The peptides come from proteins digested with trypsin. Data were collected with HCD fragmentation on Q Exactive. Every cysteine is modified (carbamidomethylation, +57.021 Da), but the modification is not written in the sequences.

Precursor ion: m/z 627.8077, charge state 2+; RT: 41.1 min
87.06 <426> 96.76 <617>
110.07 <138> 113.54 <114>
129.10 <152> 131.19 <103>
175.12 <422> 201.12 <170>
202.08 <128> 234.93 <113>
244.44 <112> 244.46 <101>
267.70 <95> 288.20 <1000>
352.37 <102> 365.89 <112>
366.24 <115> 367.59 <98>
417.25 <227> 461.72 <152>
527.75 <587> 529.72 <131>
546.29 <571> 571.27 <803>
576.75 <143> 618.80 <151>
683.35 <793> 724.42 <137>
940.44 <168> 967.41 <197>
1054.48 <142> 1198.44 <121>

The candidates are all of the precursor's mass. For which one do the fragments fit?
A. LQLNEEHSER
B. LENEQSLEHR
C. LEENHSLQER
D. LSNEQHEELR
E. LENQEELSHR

The answer is D, LSNEQHEELR. Ion types: b and y; matched: 2 for A, 2 for B, 2 for C, 10 for D and 2 for E.

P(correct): 0.99
Matched peaks:
y2 288.20
y9^2+ 571.27
y5 683.35
y8^2+ 527.75
y4 546.29
imm N 87.06
y1 175.12
y3 417.25
b8 967.41
b2 201.12
y7-18^2+ 461.72
parent-18^2+ 618.80
y8 1054.48
imm H 110.07
int SN 202.08